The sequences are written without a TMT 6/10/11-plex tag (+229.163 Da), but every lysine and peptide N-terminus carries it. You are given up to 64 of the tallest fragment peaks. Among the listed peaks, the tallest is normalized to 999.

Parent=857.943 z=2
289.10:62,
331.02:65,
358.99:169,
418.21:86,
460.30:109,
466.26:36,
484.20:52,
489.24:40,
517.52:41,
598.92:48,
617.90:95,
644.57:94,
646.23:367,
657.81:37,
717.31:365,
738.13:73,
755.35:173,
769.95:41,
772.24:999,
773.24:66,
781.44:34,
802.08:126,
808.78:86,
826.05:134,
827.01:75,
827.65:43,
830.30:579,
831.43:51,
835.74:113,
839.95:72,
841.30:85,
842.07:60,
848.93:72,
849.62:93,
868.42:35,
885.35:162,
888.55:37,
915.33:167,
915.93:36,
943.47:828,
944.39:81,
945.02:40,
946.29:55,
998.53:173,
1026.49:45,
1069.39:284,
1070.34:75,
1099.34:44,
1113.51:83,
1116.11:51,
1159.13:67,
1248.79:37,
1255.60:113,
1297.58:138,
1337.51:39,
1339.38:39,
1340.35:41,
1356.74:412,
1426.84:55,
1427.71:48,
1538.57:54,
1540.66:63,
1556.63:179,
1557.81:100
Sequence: ETGEALLPQEENR
Estimated probability: 99%
Modified residues: only the fixed ones
Chemical formula: C69[13C]4H120N19[15N]O27
Monoisotopic mass: 1713.8736 Da
Bond coverage: 9 of 12
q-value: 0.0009
Protein: Histone acetyltransferase KAT6B (KAT6B, Q8WYB5)
Precursor neutral mass: 1713.871 Da
Residues the ladder does not order: G3-E4, P8-E10
Peak assignments:
mz,ion
289.10,y(2) +NR
418.21,y(3) +E
772.24,y(6) +PQE
885.35,y(7) +L
998.53,y(8) +L
1069.39,y(9) +A
1255.60,y(11) +GE
1356.74,y(12) +T
358.99,b(1) +E
460.30,b(2) +T
646.23,b(4) +GE
717.31,b(5) +A
830.30,b(6) +L
943.47,b(7) +L
1297.58,b(10) +PQE
1426.84,b(11) +E
1540.66,b(12) +N
755.35,y(6)-NH3
868.42,y(7)-NH3
331.02,a(1)
489.24,a(3)
848.93,precursor-H2O²⁺
773.24,y(6) 13C
831.43,b(6) 13C
944.39,b(7) 13C
1070.34,y(9) 13C
1427.71,b(11) 13C

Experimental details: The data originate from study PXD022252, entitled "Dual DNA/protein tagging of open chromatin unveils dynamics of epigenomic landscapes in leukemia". Source organism: Homo sapiens. Conditions of this sample: material: nuclear lysate; extract: streptavidin enrichment of biotin-tagged chromatin proteins. Protein cleavage by trypsin. Peptides were fragmented with CID and the spectra were recorded on LTQ Orbitrap. Low-resolution MS/MS; allow 0.5 m/z on fragment masses.